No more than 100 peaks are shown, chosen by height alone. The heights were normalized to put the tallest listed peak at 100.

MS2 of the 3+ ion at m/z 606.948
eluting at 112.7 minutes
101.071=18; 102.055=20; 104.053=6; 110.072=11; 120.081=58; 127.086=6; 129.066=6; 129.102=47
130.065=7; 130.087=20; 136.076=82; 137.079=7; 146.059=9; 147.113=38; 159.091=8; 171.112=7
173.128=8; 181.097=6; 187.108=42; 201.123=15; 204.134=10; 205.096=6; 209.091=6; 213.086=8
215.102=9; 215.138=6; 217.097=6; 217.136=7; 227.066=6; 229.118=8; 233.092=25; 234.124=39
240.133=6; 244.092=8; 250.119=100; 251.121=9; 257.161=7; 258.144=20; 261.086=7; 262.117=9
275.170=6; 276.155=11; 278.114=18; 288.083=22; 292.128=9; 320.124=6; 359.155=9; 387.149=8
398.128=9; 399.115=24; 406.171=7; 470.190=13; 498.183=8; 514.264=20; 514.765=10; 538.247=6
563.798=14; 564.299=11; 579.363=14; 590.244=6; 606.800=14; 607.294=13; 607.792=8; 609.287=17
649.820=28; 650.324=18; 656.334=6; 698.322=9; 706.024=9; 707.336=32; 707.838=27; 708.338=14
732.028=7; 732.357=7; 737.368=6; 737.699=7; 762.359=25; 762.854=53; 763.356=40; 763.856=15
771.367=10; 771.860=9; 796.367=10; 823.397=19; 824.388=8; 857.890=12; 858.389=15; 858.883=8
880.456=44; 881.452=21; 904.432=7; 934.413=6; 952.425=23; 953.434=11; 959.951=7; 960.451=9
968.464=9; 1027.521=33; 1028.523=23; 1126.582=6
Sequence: NYQN(deam)GDVFGDEYRIK
ID confidence: 0.99
Formula: C80H115N21O28; Explained intensity: 63%; Cleavages seen: 8 of 14; Observed mass: 1817.822 Da; Stretches of unproven order: N1-Y2, G5-D6, G9-E11, Y12-I14
Labelled peaks: 147.113 y1; 579.363 y4; 880.456 y7; 1027.521 y8; 514.264 y8²⁺; 1126.582 y9; 563.798 y9²⁺; 649.820 y11²⁺; 707.336 y12²⁺; 771.367 y13²⁺; 278.114 b2; 406.171 b3; 129.102 y1-H2O; 130.087 y1-NH3; 698.322 y12-H2O²⁺; 762.359 y13-H2O²⁺; 762.854 y13-NH3²⁺; 261.086 b2-NH3; 250.119 a2; 187.108 int DV-CO; 205.096 int FG; 215.102 int DV; 244.092 int QN(deam); 288.083 int N(deam)GD; 292.128 int YQ; 320.124 int FGD; 387.149 int N(deam)GDV; 101.071 imm Q; 102.055 imm E; 120.081 imm F; 136.076 imm Y; 137.079 imm Y isotope; 251.121 a2 isotope; 514.765 y8²⁺ isotope; 564.299 y9²⁺ isotope; 650.324 y11²⁺ isotope; 707.838 y12²⁺ isotope; 708.338 y12²⁺ 2nd isotope; 763.356 y13-NH3²⁺ isotope; 763.856 y13-NH3²⁺ 2nd isotope; 881.452 y7 isotope; 1028.523 y8 isotope

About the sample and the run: Sample organism: Homo sapiens. Recorded for this sample: material: colorectal tissue, microdissected cells (FFPE); clinical group: adenoma. Protein digestion was performed with trypsin. Peptides were fragmented with HCD.